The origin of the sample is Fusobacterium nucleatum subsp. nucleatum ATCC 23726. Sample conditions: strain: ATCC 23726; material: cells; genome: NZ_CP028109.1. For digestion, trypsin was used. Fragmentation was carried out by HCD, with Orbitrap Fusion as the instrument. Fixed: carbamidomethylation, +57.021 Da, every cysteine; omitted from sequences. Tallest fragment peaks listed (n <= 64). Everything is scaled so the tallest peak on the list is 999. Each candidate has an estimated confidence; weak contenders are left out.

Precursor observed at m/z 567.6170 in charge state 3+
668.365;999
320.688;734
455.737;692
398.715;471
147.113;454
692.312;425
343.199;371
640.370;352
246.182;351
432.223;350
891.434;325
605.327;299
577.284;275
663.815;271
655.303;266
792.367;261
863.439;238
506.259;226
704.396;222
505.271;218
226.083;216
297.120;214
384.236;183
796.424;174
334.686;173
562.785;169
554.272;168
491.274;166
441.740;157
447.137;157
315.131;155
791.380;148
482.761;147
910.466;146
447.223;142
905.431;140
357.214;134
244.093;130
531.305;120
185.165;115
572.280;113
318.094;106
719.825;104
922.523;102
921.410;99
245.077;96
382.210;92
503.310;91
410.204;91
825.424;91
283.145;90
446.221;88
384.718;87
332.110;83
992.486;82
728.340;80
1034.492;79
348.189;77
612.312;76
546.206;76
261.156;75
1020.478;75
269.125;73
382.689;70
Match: GGIRFHQNVN(+0.98)SDEVK
Posterior probability: 0.99
Mods: deamidation on N10 | Molecular formula: C72H113N23O25 | Theoretical neutral mass: 1699.8278 Da | Precursor error: +0.8 ppm | Share of listed intensity explained: 55% | Backbone bonds with an ion: 10 of 14 | Protein match: Glutamate dehydrogenase (gluD, D5RE87) | Position in protein: 72-86 | Organism: Fusobacterium nucleatum
Peak annotations: y(1) 147.113 | internal DE 245.077 | y(2) 246.182 | internal N(+0.98)SD 318.094 | internal SDE 332.110 | b(6)²⁺ 334.686 | y(3)-H2O 357.214 | b(4) 384.236 | b(7)²⁺ 398.715 | internal N(+0.98)SDE 447.137 | b(8)-NH3²⁺ 447.223 | b(8)²⁺ 455.737 | a(5) 503.310 | b(9)²⁺ 505.271 | b(5) 531.305 | b(10)-NH3²⁺ 554.272 | b(10)²⁺ 562.785 | y(5) 577.284 | a(6) 640.370 | b(12)-NH3²⁺ 655.303 | b(12)²⁺ 663.815 | b(6) 668.365 | y(6) 692.312 | b(13)-NH3²⁺ 719.825 | b(13)²⁺ 728.340 | y(7) 791.380 | b(7) 796.424 | y(8) 905.431 | b(8) 910.466